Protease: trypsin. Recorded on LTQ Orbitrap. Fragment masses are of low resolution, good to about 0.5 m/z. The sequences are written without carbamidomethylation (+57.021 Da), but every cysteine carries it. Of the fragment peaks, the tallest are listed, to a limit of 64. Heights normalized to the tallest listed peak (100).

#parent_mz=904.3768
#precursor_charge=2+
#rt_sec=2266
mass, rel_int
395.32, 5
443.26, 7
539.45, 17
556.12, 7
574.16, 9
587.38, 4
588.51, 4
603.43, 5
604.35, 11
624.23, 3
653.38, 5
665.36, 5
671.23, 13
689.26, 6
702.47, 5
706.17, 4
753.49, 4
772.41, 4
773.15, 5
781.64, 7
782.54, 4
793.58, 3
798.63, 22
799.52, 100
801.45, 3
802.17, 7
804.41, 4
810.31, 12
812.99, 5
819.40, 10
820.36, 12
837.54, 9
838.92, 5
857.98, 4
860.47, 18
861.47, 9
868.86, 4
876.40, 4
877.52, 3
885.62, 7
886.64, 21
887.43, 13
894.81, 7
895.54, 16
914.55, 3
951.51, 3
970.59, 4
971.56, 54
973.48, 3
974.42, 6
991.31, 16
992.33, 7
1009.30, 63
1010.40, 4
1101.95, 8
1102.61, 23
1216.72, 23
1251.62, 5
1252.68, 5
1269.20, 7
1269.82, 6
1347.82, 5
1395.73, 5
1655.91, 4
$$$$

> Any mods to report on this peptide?
Yes, it has a heavy SILAC label on K19.

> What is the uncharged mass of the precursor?
1806.739 Da = 2 × (m/z − 1.00728).

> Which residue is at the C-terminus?
Lysine (K).

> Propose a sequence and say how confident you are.
1. MGGGGTMNMGDPYGSGGQK(+6.02) (prob. 99%)

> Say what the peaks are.
395.32 is y4, 539.45 is y6, 702.47 is y7, 799.52 is y8, 914.55 is y9, 971.56 is y10, 1102.61 is y11, 1216.72 is y12, 1347.82 is y13, 753.49 is y15^2, 810.31 is y17^2, 838.92 is y18^2, 706.17 is b8, 837.54 is b9, 1009.30 is b11, 1655.91 is b18, 781.64 is y8-18, 443.26 is b6-18, 574.16 is b7-18, 689.26 is b8-17, 819.40 is b9-18, 820.36 is b9-17, 876.40 is b10-18, 991.31 is b11-18, 1251.62 is b13-18, 1395.73 is b15-18, 895.54 is precursor-18^2, 1010.40 is b11 isotope

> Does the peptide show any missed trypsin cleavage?
Zero missed sites.

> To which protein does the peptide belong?
Splicing factor, proline- and glutamine-rich (Sfpq, Q8VIJ6), residues 604 to 622.

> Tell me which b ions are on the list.
b8, b9, b11 and b18.

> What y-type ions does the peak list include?
y4, y6, y7, y8, y9, y10, y11, y12, y13, y15, y17 and y18.